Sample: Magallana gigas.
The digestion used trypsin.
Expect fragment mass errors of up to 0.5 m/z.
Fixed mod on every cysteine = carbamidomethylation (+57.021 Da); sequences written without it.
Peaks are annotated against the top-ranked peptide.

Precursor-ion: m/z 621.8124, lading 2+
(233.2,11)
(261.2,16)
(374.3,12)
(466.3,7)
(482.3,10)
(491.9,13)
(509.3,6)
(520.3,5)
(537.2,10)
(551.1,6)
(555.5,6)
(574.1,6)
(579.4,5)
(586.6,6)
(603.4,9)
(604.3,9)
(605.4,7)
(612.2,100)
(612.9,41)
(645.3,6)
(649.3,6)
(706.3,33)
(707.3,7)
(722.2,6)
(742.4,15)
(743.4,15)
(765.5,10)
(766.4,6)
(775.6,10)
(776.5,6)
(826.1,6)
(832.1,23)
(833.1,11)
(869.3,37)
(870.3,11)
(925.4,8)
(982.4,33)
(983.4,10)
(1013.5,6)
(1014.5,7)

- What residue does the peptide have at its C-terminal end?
  Lysine, symbol K.

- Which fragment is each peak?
  520.3 = y5 | 649.3 = y6 | 706.3 = y7 | 869.3 = y8 | 982.4 = y9 | 491.9 = y9^2 | 261.2 = b2 | 374.3 = b3 | 537.2 = b4 | 233.2 = a2 | 509.3 = a4 | 707.3 = y7 iso1 | 870.3 = y8 iso1 | 983.4 = y9 iso1

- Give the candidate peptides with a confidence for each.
  FLLYGEMNAGK
Estimated confidence: 0.99

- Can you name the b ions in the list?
  b2, b3 and b4.

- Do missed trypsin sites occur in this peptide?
  No missed sites.

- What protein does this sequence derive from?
  Small ribosomal subunit protein mS29 (A0A8W8I0Q6), residues 115 to 125 (shared; other genes: 3).